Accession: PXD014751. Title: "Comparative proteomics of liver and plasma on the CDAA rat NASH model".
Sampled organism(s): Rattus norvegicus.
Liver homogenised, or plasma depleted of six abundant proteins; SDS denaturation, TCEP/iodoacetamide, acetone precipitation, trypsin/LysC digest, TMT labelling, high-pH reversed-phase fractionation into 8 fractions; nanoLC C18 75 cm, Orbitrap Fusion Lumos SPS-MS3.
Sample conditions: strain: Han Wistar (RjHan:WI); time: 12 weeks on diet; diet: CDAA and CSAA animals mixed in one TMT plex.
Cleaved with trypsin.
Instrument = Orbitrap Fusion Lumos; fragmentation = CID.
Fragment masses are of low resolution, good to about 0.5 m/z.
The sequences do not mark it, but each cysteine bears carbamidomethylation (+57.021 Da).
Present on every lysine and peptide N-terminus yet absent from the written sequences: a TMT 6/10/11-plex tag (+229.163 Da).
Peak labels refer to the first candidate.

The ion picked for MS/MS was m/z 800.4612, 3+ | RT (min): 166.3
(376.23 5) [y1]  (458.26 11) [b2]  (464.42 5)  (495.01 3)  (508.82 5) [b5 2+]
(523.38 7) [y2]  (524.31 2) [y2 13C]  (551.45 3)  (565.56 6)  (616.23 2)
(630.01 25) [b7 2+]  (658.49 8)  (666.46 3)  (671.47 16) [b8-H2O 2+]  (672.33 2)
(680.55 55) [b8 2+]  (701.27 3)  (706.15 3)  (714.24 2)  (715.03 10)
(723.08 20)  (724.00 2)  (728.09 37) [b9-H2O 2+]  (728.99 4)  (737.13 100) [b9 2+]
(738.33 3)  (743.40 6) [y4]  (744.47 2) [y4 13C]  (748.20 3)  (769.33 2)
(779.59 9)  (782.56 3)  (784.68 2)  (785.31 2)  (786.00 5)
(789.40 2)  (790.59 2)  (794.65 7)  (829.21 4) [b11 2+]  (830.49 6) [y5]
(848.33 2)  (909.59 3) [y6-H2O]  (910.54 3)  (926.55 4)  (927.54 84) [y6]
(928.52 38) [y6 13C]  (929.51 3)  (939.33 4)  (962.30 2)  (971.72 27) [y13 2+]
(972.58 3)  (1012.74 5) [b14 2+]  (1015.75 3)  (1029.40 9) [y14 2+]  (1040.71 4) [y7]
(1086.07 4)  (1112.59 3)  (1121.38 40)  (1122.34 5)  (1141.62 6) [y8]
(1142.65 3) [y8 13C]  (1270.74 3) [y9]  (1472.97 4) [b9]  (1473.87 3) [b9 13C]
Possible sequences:
1) LDSNKIETIPSGYFK (confidence 99%)
Modified residues: only the fixed ones
Elemental formula: C102[13C]12H182N21[15N]3O31
Calculated mass: 2398.3716 Da
Intensity explained: 71%
Backbone bonds with an ion: 11 of 14
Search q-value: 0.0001
Species: Rattus norvegicus